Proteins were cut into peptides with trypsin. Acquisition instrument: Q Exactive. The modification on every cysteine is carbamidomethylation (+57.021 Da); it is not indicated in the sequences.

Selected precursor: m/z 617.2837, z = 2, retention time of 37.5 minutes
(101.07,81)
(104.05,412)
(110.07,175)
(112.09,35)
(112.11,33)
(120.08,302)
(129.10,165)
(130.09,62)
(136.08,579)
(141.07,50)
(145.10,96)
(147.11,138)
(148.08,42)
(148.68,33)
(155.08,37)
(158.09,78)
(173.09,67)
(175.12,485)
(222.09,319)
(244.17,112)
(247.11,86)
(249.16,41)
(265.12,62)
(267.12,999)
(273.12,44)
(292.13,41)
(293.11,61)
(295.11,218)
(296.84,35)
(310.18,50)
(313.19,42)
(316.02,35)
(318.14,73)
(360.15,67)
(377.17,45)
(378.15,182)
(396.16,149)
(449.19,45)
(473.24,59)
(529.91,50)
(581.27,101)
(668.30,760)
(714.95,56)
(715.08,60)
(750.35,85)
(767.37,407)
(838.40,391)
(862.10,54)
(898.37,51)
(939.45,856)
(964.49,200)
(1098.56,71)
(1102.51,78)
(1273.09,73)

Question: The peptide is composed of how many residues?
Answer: It contains 11 residues.

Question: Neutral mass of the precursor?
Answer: Mass (neutral) 1232.553 Da, computed as (m/z − 1.00728) × 2.

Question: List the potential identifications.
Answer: MYTAVSGFSDR
Estimated confidence: confident

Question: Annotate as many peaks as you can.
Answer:
M immonium	104.05
R-NH3 immonium	112.09
F immonium	120.08
Y immonium	136.08
TA-CO internal	145.10
TA-H2O internal	155.08
y1-NH3	158.09
TA internal	173.09
y1	175.12
YT-H2O internal	247.11
YT internal	265.12
a2	267.12
y2-NH3	273.12
SGF internal	292.13
b2	295.11
y3-NH3	360.15
y3	377.17
b3-H2O	378.15
b3	396.16
b4-H2O	449.19
y5	581.27
y6	668.30
y7-NH3	750.35
y7	767.37
y8	838.40
y9	939.45
y10	1102.51

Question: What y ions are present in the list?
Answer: y1, y3, y5, y6, y7, y8, y9 and y10.

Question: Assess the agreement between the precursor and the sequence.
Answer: The theoretical m/z is 617.2821, which gives an error of +2.7 ppm.

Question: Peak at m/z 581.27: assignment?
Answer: m/z 581.27 is due to y5, that is, the last 5 residues (GFSDR), charge 1+.

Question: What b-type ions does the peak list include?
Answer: b2 and b3.